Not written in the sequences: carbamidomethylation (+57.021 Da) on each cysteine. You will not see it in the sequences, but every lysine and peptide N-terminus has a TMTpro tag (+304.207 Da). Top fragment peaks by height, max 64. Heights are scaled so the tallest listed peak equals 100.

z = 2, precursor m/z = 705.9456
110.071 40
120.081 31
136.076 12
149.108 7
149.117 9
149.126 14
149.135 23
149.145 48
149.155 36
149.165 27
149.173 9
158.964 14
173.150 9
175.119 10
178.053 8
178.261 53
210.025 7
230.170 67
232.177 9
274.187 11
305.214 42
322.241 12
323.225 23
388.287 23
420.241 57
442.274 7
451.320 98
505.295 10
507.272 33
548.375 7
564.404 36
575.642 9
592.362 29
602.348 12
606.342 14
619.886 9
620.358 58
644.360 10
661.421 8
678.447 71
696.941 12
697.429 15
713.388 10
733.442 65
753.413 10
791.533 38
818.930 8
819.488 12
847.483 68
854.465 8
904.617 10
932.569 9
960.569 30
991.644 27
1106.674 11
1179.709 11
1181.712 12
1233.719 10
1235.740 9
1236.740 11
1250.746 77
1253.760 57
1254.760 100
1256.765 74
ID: DSLINLK
Reliability: 99%
Modifications: only the fixed ones; Chemical formula: C51[13C]14H113N11[15N]4O18; Calculated monoisotopic mass: 1409.8739 Da; Precursor error: +1.9 ppm; Matched intensity: 43%; Bonds covered: 6 of 6; Protein: CDGSH iron-sulfur domain-containing protein 2 (Cisd2, Q9CQB5); Position in protein: 68-74
Peaks accounted for:
| m/z | ion |
|---|---|
| 451.320 | y1 |
| 564.404 | y2 |
| 678.447 | y3 |
| 791.533 | y4 |
| 904.617 | y5 |
| 991.644 | y6 |
| 420.241 | b1 |
| 507.272 | b2 |
| 620.358 | b3 |
| 733.442 | b4 |
| 847.483 | b5 |
| 960.569 | b6 |
| 661.421 | y3-NH3 |
| 602.348 | b3-H2O |
| 592.362 | a3 |
| 819.488 | a5 |
| 932.569 | a6 |
| 696.941 | parent-H2O^2 |
| 697.429 | parent-NH3^2 |
| 305.214 | whole tag |

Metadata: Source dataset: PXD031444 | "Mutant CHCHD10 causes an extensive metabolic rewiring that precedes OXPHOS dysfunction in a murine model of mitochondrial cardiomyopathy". organism=Mus musculus. The sample: material: heart. The proteins underwent trypsin digestion. Setup: Orbitrap Fusion Lumos, HCD.